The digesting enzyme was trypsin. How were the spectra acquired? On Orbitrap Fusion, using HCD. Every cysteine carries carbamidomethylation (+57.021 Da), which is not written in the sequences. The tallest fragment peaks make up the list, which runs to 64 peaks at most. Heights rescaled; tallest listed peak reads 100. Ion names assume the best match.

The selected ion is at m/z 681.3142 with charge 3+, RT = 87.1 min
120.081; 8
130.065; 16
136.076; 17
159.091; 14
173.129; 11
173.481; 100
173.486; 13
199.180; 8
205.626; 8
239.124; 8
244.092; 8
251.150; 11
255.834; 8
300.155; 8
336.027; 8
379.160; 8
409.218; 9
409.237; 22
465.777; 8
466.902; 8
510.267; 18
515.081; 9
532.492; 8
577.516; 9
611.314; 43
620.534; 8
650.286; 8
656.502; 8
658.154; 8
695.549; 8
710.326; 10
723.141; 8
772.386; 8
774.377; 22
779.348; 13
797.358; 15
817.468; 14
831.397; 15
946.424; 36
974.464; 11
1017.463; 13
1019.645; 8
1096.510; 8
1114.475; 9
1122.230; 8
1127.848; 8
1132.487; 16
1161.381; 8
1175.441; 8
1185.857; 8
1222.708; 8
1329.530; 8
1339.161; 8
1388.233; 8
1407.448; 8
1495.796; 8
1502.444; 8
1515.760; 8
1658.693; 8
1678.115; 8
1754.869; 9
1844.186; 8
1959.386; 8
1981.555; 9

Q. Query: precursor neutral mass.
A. 2040.921 Da, which is the difference m/z − 1.00728 multiplied by 3.

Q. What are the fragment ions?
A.
mz,ion
409.218,y(3)
510.267,y(4)
611.314,y(5)
774.377,y(6)
831.397,y(7)
946.424,y(8)
1017.463,y(9)
1132.487,y(10)
251.150,b(2)
710.326,b(6)
797.358,b(7)
1096.510,b(10)
1114.475,y(10)-18
779.348,b(7)-18
244.092,int AN[Deamidated]G
300.155,int LDA
120.081,immonium F
136.076,immonium Y
159.091,immonium W

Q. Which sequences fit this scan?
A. {"LHSEGWSLDAN[Deamidated]GYTTSFR": "confident, 99%"}

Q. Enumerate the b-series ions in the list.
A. b2, b6, b7 and b10.

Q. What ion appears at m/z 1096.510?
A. m/z 1096.510 is identified as b(10), representing the first 10 residues (LHSEGWSLDA), charge 1+.